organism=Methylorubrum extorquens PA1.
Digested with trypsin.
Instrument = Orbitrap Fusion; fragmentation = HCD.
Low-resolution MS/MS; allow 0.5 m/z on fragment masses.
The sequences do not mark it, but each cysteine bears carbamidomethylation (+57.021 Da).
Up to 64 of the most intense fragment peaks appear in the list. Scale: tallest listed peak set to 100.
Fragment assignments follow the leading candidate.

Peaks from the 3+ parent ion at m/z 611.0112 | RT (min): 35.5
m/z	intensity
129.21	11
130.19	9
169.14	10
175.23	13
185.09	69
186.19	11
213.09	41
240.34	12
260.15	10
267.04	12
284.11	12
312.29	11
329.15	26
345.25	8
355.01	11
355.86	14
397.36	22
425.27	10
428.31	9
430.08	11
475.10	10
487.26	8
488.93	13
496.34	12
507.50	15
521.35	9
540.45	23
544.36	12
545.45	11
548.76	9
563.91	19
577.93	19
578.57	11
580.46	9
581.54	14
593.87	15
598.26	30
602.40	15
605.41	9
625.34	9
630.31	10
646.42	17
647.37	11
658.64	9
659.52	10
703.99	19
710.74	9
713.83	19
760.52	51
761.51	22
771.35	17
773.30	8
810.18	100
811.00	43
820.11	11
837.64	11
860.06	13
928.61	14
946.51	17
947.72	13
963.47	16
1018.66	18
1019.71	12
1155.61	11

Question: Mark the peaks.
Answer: y1 175.23, a2 185.09, b2 213.09, b3 312.29, b4 425.27, y13 3+ 507.50, b10-H2O 2+ 521.35, b5 or y14 3+ 540.45, y4 544.36, y10 2+ or b11-H2O 2+ 577.93, y11 2+ 646.42, y5 or b6-H2O 659.52, y12 2+ 703.99, y13 2+ 760.52, y14 2+ 810.18, b15-H2O 2+ 820.11, y8 946.51

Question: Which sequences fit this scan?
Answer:
  LVVLDHHASSIDQLKR (99%)

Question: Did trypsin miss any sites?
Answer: No cut occurred after K15, so the count is 1.

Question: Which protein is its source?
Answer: Dimethylmenaquinone methyltransferase (TK0001_1870, A0A2N9AMF5), residues 95 to 110 (not unique: other genes encoding it, 1).

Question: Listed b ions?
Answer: b2, b3 and b4.